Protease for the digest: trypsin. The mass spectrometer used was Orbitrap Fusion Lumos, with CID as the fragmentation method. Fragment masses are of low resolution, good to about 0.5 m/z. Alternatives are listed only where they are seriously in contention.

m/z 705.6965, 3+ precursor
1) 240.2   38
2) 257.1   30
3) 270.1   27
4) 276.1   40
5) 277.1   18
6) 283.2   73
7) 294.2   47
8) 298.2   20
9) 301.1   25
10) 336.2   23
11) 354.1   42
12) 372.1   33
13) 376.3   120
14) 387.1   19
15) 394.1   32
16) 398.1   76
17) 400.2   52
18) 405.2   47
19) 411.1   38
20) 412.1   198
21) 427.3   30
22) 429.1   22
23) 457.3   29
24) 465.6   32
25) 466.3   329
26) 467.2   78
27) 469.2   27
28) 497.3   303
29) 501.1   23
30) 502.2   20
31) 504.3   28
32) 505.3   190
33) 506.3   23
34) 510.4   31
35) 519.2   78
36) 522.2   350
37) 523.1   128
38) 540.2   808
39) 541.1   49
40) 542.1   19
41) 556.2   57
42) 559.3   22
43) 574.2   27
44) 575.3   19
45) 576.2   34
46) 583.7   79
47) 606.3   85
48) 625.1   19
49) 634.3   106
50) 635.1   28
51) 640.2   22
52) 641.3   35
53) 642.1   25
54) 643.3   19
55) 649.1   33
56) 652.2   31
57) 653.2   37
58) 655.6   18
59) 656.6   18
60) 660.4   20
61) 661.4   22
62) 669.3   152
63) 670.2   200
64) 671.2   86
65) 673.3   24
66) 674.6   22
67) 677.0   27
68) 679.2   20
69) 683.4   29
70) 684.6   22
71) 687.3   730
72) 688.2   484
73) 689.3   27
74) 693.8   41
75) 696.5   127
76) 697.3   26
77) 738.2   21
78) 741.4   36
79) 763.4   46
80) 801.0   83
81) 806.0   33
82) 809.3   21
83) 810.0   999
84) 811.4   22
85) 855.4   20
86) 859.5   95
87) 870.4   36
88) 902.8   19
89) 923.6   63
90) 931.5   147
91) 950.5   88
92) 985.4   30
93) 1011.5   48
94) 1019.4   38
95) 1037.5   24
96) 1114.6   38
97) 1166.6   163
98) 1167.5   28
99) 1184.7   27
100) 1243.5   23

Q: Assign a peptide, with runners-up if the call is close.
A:
- [Acetyl]-VQQVPENISFPAEEEK[TMT6plex] (confidence 0.99)

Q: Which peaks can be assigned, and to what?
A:
270.1	b(2)+
376.3	y(1)+
398.1	b(3)+
466.3	y(6)++
497.3	b(4)+
505.3	y(2)+
506.3	y(2)+ iso1
519.2	b(9)++
540.2	y(7)++
634.3	y(3)+
641.3	b(11)++
741.4	b(13)++
763.4	y(4)+
801.0	y(12)-H2O++
810.0	y(12)++
859.5	y(13)++
870.4	b(15)++
923.6	y(14)++
931.5	y(6)+
950.5	b(8)+
1037.5	b(9)+
1166.6	b(10)-H2O+
1184.7	b(10)+